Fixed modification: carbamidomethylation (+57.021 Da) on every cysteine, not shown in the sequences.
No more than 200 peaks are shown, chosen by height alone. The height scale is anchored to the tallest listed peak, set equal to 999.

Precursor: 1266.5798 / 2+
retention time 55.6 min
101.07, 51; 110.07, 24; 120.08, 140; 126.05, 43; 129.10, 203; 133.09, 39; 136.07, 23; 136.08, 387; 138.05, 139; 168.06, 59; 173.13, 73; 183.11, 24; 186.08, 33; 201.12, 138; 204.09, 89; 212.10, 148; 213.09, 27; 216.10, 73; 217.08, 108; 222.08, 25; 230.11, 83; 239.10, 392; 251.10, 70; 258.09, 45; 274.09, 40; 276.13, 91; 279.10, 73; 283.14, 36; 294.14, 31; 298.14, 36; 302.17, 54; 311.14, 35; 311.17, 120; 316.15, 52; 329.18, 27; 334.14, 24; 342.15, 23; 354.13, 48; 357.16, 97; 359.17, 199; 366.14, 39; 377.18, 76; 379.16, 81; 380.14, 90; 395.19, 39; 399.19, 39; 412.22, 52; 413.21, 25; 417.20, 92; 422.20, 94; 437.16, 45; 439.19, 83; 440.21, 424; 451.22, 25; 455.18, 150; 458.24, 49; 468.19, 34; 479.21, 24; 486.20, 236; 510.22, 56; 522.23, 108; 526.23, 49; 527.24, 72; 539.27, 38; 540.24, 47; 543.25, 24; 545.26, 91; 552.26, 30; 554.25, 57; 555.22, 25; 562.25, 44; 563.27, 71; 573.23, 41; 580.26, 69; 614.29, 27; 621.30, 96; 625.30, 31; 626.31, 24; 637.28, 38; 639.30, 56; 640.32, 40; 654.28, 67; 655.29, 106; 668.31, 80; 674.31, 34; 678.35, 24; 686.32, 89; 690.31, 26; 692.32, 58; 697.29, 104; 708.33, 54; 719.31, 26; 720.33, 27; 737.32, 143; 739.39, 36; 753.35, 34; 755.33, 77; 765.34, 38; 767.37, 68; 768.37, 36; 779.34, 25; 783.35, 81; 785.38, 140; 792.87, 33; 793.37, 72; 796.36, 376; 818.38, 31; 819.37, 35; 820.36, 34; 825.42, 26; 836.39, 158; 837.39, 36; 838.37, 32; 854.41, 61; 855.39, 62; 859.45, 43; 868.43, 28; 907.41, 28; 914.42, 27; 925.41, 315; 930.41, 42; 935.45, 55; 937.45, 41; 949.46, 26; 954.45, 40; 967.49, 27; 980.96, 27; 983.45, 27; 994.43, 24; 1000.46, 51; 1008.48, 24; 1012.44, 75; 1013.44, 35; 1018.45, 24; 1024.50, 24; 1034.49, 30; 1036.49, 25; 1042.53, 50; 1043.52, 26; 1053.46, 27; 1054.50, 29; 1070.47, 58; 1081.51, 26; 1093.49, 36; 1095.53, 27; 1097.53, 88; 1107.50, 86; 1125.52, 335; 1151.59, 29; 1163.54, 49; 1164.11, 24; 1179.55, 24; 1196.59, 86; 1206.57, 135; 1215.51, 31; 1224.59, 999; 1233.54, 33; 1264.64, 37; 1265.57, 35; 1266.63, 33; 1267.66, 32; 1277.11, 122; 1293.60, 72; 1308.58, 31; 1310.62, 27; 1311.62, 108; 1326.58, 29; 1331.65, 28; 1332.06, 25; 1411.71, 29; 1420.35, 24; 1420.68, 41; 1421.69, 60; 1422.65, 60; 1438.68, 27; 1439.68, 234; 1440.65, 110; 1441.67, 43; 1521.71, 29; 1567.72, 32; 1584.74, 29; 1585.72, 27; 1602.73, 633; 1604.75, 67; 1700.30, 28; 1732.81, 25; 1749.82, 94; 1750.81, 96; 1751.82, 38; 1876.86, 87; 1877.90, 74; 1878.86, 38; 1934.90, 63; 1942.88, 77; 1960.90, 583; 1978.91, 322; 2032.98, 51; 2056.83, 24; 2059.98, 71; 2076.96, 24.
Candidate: (-17.03)-QAKEPCVESLVSQYFQTVTDYG 0.99
Molecular formula: C112H166N26O39S; Precursor error: -3.0 ppm; Backbone bonds with an ion: 17 of 21; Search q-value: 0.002; Source protein: Apolipoprotein A-II (APOA2, P02652); Taxon: Homo sapiens; Measured neutral mass: 2531.145 Da; Stretches of unproven order: Q1-K3, P5-C6, Y21-G22
Fragment matches: 120.08 is imm F, 136.08 is imm Y, 173.13 is int(SL-CO), 183.11 is int(SL-H2O), 201.12 is int(SL), 212.10 is int(QT-H2O), 216.10 is int(SQ), 217.08 is int(ES), 230.11 is int(QT), 239.10 is y2, 251.10 is int(DY-CO), 258.09 is int(PC), 276.13 is int(FQ), 279.10 is int(DY), 283.14 is int(YF-CO), 294.14 is b3-NH3, 298.14 is int(VES-H2O), 302.17 is int(TVT), 311.14 is int(YF), 311.17 is b3, 316.15 is int(VES), 329.18 is int(AKE), 354.13 is y3, 357.16 is int(PCV), 359.17 is int(FQT-H2O), 377.18 is int(FQT), 379.16 is int(SQY), 380.14 is int(TDY), 412.22 is a4, 417.20 is int(TVTD), 422.20 is b4-H2O, 437.16 is y4-H2O, 439.19 is int(QYF), 440.21 is b4, 455.18 is y4, 479.21 is int(VTDY), 486.20 is int(EPCV), 526.23 is int(SQYF), 540.24 is int(YFQT), 554.25 is y5, 573.23 is int(PCVES), 637.28 is y6-H2O, 655.29 is y6, 686.32 is int(PCVESL), 697.29 is b6, 765.34 is y7-H2O, 768.37 is a7, 779.34 is b7-NH3, 783.35 is y7, 792.87 is b14-H2O++, 793.37 is b14-NH3++, 796.36 is b7, 925.41 is b8, 930.41 is y8, 980.96 is b17-H2O++, 994.43 is b9-H2O, 1012.44 is b9, 1081.51 is b19-NH3++, 1093.49 is y9, 1097.53 is a10, 1107.50 is b10-H2O, 1125.52 is b10, 1196.59 is a11, 1206.57 is b11-H2O, 1224.59 is b11, 1293.60 is b12-H2O, 1308.58 is y11, 1311.62 is b12, 1421.69 is b13-H2O, 1422.65 is b13-NH3, 1439.68 is b13, 1584.74 is b14-H2O, 1585.72 is b14-NH3, 1602.73 is b14, 1749.82 is b15, 1750.81 is b15 isotope, 1751.82 is b15 2nd isotope, 1960.90 is b17-H2O, 1978.91 is b17, 2059.98 is b18-H2O

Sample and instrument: Taxon: Homo sapiens. Protease treatment was omitted before the peptides were measured. The instrument in this experiment was Q Exactive.